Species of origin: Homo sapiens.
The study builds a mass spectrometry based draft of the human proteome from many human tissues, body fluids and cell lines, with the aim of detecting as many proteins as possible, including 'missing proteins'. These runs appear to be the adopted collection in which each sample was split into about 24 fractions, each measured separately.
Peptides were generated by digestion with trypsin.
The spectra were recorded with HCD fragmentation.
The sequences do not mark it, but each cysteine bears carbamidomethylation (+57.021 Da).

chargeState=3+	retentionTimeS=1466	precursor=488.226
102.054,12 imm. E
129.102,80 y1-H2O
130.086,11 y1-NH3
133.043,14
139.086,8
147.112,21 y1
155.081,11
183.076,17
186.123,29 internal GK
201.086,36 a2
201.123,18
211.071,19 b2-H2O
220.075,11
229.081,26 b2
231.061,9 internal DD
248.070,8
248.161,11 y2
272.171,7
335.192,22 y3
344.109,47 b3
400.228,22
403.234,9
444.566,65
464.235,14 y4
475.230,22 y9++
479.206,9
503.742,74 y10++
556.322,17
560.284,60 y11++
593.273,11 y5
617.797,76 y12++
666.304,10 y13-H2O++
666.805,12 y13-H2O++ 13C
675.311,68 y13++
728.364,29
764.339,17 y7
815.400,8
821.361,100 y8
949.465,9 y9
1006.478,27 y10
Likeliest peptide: [+42.0106]-ADDLGKGGNEESTK
Match confidence: almost certain, 99%
Mods: acetylation on the N-terminus